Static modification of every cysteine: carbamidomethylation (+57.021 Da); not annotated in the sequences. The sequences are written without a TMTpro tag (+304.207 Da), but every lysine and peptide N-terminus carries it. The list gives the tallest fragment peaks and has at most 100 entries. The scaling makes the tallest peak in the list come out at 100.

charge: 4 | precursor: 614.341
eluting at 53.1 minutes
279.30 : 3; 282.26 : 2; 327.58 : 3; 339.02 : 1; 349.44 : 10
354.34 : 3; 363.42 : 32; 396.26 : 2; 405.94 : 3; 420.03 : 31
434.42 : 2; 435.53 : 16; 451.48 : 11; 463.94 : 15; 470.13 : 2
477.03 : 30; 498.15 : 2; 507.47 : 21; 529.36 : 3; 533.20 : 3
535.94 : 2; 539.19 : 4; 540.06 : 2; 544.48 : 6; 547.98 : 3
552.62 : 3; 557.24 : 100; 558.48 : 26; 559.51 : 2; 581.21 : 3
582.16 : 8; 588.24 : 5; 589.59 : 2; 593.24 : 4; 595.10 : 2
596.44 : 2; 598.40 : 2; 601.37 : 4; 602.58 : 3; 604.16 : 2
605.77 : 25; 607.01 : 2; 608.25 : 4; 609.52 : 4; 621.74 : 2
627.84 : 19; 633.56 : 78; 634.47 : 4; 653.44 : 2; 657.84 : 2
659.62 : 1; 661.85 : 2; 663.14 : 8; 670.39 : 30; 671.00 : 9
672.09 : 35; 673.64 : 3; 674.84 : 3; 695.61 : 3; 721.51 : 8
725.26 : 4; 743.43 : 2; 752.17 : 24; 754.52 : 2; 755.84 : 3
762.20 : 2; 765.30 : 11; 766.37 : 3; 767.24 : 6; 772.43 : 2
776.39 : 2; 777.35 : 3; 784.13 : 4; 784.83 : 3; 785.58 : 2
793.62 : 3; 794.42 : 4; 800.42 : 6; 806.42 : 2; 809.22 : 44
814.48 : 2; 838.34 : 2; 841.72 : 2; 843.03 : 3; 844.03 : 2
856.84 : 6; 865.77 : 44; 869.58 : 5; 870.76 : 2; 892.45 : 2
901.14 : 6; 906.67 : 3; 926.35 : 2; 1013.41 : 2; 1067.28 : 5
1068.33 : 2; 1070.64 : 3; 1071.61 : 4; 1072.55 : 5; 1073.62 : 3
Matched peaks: 557.24 -> b2 or y8^2, 633.56 -> y15^3, 809.22 -> y12^2, 865.77 -> y13^2, 672.09 -> b9^2, 363.42 -> b4^2, 420.03 -> b1 or b5^2, 670.39 -> y10^2, 477.03 -> b6^2, 752.17 -> y11^2, 507.47 -> y7^2, 435.53 -> y5^2, 463.94 -> y6^2, 765.30 -> b11^2, 451.48 -> y1, 588.24 -> y2, 869.58 -> y5, 725.26 -> b4, 1013.41 -> y7, 772.43 -> y4, 870.76 -> y5 iso1
Best hit: DHPALNYNIVSGPPSHK (99%)
Mods: only the fixed ones; Elemental formula: C98[13C]14H174N26[15N]4O31; Bond coverage: 12 of 16; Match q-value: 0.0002; Protein match: Serine palmitoyltransferase 1 (SPTLC1, O15269); Protein's organism: Homo sapiens; Measured neutral mass: 2453.335 Da; Residues the ladder does not order: D1-H2, P3-A4, N8-I9, P14-S15

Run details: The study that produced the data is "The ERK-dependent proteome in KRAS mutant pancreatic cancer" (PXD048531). Sample from Homo sapiens. Sample details: material: cultured cells; health: pancreatic ductal adenocarcinoma (KRAS mutant); extract: total peptides (global proteome); multiplexed conditions: SCH772984 1 uM vs vehicle (DMSO), 1 h and 24 h; fraction: 8. The proteins had been digested by trypsin. For these measurements the instrument was Orbitrap Fusion Lumos and fragmentation was done by CID. The fragment scans are low resolution (about ±0.5 m/z).